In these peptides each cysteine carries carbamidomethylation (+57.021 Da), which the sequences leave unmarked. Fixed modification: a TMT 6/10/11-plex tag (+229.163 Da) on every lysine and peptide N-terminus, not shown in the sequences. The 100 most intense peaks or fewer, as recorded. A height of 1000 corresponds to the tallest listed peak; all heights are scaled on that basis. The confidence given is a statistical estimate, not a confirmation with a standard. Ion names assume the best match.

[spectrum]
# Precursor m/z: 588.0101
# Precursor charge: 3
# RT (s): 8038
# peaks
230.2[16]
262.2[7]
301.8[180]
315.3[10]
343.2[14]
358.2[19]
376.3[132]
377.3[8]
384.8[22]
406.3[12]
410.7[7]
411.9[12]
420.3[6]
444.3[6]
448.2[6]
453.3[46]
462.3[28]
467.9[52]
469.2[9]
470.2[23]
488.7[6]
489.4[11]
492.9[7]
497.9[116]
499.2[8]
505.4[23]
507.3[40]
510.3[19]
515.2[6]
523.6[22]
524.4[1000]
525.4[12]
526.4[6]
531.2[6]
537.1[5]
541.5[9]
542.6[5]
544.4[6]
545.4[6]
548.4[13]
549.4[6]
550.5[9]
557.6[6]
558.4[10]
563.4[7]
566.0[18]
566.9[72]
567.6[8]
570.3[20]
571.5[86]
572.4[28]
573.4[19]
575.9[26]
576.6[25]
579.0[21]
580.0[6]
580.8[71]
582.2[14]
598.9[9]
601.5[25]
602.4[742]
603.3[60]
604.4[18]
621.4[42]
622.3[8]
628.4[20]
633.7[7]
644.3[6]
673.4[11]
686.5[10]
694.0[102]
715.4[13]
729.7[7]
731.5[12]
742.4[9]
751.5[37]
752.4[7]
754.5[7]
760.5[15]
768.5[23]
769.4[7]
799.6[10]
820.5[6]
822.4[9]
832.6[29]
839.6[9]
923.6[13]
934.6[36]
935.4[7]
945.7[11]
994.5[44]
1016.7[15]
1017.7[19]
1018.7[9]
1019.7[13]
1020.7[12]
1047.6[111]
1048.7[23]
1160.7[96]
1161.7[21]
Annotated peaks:
524.4	b(7)(2+)
602.4	y(3)
301.8	y(3)(2+)
376.3	y(1)
1047.6	b(7)
694.0	b(10)(2+)
1160.7	b(8)
580.8	b(8)(2+)
467.9	b(6)(2+)
507.3	y(7)(2+)
934.6	b(6)
505.4	y(2)
1048.7	b(7) 13C
1161.7	b(8) 13C
377.3	y(1) 13C
935.4	b(6) 13C
Likeliest peptide: YINEANLIPEK
Estimated confidence: 0.99
Molecular formula: C75[13C]8H134N16[15N]2O23; Error: +0.4 ppm; Cleavages seen: 6 of 10; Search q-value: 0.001; Observed mass: 1761.008 Da

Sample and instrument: Organism of origin: Homo sapiens. Conditions of this sample: run type: fraction series; strain: Jurkat; material: cells; health: T-cell acute lymphoblastic leukemia cell line; time: 4 hours; tmt channels: vehicle (DMSO) x3, ALV1 1 µM, ALV2 1 µM; fraction: 24. Peptides were generated by digestion with trypsin. Spectra were recorded on Orbitrap Fusion Lumos using CID fragmentation. Fragment masses are of low resolution, good to about 0.5 m/z.